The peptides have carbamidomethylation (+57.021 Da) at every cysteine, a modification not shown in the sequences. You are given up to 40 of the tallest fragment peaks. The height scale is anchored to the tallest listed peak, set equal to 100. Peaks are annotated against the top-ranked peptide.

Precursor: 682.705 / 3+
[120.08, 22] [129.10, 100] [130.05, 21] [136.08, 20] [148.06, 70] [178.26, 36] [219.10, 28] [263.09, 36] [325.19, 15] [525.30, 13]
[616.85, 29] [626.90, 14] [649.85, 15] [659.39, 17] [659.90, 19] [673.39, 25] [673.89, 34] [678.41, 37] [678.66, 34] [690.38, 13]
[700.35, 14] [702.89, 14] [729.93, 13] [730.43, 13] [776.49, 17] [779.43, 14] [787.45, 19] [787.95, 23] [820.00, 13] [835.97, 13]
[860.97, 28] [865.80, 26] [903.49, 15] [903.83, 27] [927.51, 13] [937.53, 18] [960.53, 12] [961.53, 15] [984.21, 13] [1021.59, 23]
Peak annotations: 148.06 y1 +E, 263.09 y2 +D, 700.35 y6, 860.97 y15^2, 779.43 b14^2, 835.97 b15^2 +L, 130.05 y1-18, 325.19 internal LPN, 136.08 imm Y
Possible peptides:
1. [-17.0265]-QLTPGVVYVRHLPNLLDE	0.90
Modifications: cyclisation to pyroglutamate on the N-terminus
Molecular formula: C94H148N24O27
Calculated monoisotopic mass: 2045.0946 Da
Backbone bonds with an ion: 6 of 17
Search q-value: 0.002
Organism: Homo sapiens
Observed mass: 2045.093 Da

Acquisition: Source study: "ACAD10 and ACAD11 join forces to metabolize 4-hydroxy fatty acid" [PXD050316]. The sample analysed here came from Homo sapiens. Recorded for this sample: material: cell lysate affinity pull-down; extract: anti-HA pull-down. For digestion, Glu-C was used. Run on Orbitrap Fusion Lumos, fragmented with HCD.